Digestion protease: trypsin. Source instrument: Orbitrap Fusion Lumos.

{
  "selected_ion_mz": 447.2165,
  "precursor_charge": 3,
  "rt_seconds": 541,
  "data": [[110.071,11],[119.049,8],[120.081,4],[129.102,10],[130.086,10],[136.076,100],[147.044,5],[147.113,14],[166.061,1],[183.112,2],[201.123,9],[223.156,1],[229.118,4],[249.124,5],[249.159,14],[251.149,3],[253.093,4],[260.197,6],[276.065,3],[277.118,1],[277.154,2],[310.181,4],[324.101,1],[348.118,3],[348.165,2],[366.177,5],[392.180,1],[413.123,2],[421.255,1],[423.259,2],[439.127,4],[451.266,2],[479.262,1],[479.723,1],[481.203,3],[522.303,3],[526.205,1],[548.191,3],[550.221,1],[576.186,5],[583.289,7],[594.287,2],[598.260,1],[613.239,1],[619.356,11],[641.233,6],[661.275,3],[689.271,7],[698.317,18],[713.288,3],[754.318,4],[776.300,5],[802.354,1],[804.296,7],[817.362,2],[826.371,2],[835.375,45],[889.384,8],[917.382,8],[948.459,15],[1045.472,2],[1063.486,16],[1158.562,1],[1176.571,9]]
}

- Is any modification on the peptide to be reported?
  The answer is yes: carbamidomethylation on C7.

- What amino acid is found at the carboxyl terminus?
  K = lysine.

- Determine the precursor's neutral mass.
  It comes to 1338.628 Da, via (m/z − 1.00728) × 3.

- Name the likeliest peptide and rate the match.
  YLDLHDC[+57.0215]YLK
Match confidence: 0.99

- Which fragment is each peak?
  imm. H: 110.071
y_1-H2O: 129.102
y_1-NH3: 130.086
imm. Y: 136.076
y_1: 147.113
int LD-CO: 201.123
int LH-CO: 223.156
int LD: 229.118
a_2: 249.159
int LH: 251.149
int HD: 253.093
y_2: 260.197
int DC[+57.0215]: 276.065
b_2: 277.154
int C[+57.0215]Y: 324.101
int DLH: 366.177
b_3: 392.180
int HDC[+57.0215]: 413.123
y_3: 423.259
int DC[+57.0215]Y: 439.127
int LDLH: 479.262
int DLHD: 481.203
int LHDC[+57.0215]: 526.205
int HDC[+57.0215]Y: 576.186
y_4: 583.289
y_5: 698.317
y_6-H2O: 817.362
y_6: 835.375
a_7: 889.384
b_7: 917.382
y_7: 948.459
y_8-H2O: 1045.472
y_8: 1063.486
y_9-H2O: 1158.562
y_9: 1176.571

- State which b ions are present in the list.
  b2, b3 and b7.

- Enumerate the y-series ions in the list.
  y1, y2, y3, y4, y5, y6, y7, y8 and y9.